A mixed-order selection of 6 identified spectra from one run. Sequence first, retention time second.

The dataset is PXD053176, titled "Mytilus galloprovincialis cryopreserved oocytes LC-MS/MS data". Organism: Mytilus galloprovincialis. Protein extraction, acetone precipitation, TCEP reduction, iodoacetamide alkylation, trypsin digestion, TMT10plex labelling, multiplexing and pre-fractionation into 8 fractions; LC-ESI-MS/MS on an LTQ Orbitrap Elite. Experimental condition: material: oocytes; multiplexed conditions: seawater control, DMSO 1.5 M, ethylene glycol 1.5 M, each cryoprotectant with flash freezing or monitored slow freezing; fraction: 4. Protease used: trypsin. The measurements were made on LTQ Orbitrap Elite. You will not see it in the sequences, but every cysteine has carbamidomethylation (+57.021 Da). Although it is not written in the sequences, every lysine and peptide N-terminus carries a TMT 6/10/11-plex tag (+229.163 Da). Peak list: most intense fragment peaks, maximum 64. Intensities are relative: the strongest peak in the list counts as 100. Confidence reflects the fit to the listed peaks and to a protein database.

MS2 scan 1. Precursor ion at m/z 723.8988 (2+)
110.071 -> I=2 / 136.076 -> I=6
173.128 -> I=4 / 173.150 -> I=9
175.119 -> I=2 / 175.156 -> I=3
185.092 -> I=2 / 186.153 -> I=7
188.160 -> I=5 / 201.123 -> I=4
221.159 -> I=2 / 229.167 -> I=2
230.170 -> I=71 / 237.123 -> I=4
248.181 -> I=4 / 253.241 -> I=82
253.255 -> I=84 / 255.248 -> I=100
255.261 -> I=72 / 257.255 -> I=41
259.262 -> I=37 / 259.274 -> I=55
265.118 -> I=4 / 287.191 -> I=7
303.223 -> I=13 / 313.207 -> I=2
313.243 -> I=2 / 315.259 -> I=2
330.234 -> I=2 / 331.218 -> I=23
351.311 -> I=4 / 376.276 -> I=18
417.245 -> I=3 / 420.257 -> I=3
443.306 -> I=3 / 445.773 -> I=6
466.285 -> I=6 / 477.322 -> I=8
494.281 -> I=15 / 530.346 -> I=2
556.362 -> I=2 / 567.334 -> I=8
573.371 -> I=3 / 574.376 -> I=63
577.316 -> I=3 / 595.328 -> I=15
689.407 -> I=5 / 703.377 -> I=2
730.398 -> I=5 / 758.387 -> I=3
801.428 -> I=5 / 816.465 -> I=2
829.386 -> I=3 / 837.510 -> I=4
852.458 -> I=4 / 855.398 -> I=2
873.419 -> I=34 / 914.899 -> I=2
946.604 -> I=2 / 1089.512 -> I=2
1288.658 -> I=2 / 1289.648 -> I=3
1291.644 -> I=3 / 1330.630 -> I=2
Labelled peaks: cleaved tag = 230.17, y3 = 574.38, b5 = 873.42, b1 = 331.22, y1 = 376.28, b3 = 595.33, b2 = 494.28, a1 = 303.22, y2 = 477.32, a3 = 567.33, imm(Y) = 136.08, a2 = 466.29, y4 = 689.41, a4 = 730.40, y5 = 852.46, b3-H2O = 577.32, b4 = 758.39, y3-H2O = 556.36
Call: TYTYDPTK
Probability: 99%
Retention time: 86.7 min

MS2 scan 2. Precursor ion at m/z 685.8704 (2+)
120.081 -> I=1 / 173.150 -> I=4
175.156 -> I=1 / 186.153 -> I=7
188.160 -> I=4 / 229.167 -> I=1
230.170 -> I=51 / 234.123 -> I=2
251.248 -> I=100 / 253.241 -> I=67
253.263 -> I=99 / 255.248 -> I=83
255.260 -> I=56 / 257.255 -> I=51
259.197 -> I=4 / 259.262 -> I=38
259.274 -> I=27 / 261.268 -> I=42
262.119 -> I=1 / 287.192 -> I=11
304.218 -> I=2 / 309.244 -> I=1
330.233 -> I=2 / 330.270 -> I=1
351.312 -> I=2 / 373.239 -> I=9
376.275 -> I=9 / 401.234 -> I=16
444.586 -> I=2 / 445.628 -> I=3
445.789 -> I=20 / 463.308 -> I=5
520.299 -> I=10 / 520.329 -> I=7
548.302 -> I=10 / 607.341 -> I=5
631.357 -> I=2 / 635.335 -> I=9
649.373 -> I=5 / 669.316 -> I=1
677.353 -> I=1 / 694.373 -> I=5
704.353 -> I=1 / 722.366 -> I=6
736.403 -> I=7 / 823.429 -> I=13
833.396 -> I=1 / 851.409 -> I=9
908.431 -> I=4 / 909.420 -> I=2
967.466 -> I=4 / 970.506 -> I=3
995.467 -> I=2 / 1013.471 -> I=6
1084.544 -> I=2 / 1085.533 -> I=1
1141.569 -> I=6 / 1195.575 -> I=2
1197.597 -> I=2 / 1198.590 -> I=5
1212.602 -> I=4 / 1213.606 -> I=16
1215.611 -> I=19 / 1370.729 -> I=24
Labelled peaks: cleaved tag = 230.17, precursor = 1370.73, b2 = 401.23, y6 = 823.43, b1 = 287.19, b3 = 548.30, b4 = 635.34, y1 = 376.28, a2 = 373.24, b6 = 851.41, y5 = 736.40, y3 = 520.33, b5 = 722.37, y4 = 649.37, a4 = 607.34, y2 = 463.31, a5 = 694.37, a1 = 259.20, a8 = 967.47, b7 = 908.43, y7 = 970.51, b8 = 995.47, y8 = 1084.54, y4-H2O = 631.36, b6-H2O = 833.40, precursor-NH3²⁺ = 677.35, imm(F) = 120.08, b5-H2O = 704.35
Call: GNFSSEGSK
Probability: 99%
Retention time: 64.2 min

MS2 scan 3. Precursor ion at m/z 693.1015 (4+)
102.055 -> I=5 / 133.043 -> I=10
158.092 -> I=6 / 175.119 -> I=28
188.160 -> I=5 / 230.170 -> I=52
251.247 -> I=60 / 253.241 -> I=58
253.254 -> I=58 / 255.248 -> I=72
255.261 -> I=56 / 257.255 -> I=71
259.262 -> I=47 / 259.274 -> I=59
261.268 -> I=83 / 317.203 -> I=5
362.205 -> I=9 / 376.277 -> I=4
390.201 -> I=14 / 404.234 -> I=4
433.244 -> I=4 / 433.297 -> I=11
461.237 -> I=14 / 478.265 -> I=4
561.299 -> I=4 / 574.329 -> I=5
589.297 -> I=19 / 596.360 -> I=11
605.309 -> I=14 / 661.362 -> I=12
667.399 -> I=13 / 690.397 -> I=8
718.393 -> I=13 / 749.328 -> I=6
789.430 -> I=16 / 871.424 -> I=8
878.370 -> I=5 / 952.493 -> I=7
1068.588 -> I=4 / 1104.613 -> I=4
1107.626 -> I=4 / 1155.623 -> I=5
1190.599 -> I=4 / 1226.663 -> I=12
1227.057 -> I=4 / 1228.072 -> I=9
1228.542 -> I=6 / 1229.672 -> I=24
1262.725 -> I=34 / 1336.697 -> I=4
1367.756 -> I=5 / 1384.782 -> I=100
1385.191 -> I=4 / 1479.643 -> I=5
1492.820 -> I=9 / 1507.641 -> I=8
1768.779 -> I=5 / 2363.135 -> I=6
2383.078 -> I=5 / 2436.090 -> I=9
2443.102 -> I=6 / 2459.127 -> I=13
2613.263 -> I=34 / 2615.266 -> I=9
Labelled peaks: cleaved tag = 230.17, y1 = 175.12, b3 = 589.30, b2 = 461.24, b1 = 390.20, y6 = 661.36, imm(C(cam)) = 133.04, y11 = 1492.82, a1 = 362.21, b10 = 1507.64, y1-NH3 = 158.09, b4 = 749.33, a10 = 1479.64, b5 = 878.37, imm(E) = 102.06, y5 = 574.33, a2 = 433.24, precursor²⁺ = 1385.19, y18²⁺ = 1190.60, a3 = 561.30
Call: CAQCENERTEPFKSASQIR
Probability: 99%
Further peaks fit a co-eluting peptide: SSSNIAYGK/2 at m/z 692.90, with y1 = 376.28, b2 = 404.23, y2 = 433.30, y3 = 596.36, b4 = 605.31, y4 = 667.40, b5 = 718.39, b6 = 789.43, b7 = 952.49, y8 = 1068.59
Retention time: 72.7 min

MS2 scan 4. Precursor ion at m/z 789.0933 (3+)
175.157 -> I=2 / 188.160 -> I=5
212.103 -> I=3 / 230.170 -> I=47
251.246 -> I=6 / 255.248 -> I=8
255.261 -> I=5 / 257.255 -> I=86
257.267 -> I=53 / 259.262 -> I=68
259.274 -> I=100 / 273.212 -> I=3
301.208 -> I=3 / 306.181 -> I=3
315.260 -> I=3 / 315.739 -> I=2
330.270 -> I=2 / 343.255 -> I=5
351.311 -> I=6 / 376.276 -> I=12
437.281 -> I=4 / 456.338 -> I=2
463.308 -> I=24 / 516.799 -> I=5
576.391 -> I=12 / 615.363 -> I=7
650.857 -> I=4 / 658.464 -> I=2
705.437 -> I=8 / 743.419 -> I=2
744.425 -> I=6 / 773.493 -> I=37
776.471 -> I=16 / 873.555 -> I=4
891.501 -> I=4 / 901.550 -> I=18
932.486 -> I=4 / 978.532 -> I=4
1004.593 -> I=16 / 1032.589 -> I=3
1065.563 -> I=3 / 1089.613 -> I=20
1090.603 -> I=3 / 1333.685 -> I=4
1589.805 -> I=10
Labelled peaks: cleaved tag = 230.17, b3 = 773.49, y2 = 463.31, b6 = 1089.61, b4 = 901.55, a5 = 1004.59, y5 = 776.47, y1 = 376.28, y3 = 576.39, b11 = 1589.81, y4 = 705.44, b5²⁺ = 516.80, b8²⁺ = 650.86, y7 = 978.53, y6 = 891.50, y11 = 1333.69, a4 = 873.56, y8 = 1065.56, b5 = 1032.59, a1 = 273.21, b1 = 301.21, b2 = 658.46
Call: AKDQMGPNSSDAEISK
Probability: 99%
Retention time: 81.1 min

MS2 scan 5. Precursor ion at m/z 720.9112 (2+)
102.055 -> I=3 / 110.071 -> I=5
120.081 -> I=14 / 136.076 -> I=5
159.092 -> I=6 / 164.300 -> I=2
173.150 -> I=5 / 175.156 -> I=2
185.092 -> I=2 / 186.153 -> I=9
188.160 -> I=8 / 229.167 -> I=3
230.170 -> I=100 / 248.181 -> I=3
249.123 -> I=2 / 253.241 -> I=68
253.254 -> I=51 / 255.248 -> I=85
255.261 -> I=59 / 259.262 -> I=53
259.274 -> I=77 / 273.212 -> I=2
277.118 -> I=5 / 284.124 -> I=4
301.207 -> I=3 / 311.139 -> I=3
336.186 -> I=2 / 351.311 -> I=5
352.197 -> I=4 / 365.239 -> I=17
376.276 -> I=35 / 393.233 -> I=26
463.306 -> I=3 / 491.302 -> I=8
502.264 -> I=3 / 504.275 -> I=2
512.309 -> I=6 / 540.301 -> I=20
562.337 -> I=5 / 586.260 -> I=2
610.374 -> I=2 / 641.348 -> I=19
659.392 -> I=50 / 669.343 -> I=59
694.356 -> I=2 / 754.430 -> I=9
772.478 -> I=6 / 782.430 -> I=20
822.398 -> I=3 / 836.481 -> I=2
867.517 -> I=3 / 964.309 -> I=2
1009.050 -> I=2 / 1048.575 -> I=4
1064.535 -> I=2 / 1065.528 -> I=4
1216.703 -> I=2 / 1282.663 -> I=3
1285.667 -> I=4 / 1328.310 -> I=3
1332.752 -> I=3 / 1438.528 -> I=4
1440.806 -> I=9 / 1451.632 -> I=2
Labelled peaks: cleaved tag = 230.17, b3 = 669.34, y4 = 659.39, y1 = 376.28, b1 = 393.23, b2 = 540.30, b4 = 782.43, a3 = 641.35, a1 = 365.24, imm(F) = 120.08, precursor = 1440.81, a4 = 754.43, y2 = 491.30, y5 = 772.48, a2 = 512.31, imm(Y) = 136.08, y3 = 562.34, PAD internal = 284.12, imm(E) = 102.06
Call: YFELPADK
Probability: 99%
Retention time: 127.2 min

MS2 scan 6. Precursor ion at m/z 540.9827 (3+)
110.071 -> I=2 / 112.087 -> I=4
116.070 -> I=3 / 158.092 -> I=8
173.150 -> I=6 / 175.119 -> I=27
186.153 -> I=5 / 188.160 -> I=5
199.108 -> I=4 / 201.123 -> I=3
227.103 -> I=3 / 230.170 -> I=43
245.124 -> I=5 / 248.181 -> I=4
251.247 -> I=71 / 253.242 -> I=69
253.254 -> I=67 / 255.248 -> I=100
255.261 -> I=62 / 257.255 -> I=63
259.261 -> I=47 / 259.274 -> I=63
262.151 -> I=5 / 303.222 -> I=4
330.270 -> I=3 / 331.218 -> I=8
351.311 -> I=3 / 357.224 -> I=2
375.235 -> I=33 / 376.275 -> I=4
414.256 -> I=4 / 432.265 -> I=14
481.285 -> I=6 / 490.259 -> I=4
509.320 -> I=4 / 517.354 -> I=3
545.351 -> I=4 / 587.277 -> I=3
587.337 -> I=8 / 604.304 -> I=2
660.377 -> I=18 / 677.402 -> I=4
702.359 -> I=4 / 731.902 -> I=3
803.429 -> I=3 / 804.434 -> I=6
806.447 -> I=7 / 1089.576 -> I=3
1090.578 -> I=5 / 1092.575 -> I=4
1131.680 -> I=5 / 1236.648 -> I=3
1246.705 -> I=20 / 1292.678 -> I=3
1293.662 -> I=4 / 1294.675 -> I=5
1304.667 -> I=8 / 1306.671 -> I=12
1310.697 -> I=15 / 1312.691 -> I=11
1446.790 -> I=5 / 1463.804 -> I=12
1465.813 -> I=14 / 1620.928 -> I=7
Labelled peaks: cleaved tag = 230.17, y3 = 375.24, y1 = 175.12, b7 = 1246.71, b4 = 660.38, b2 = 432.27, b1 = 331.22, y1-NH3 = 158.09, precursor = 1620.93, y6²⁺ = 481.29, y2 = 262.15, b6 = 1131.68, y2-NH3 = 245.12, a1 = 303.22, b2-H2O = 414.26, y4 = 490.26, b3 = 545.35, b5²⁺ = 509.32, imm(R-NH3) = 112.09, y5-NH3 = 587.28, a3 = 517.35, y5 = 604.30, y3-H2O = 357.22
Call: TTLDKNDLSR
Probability: 99%
Retention time: 76.8 min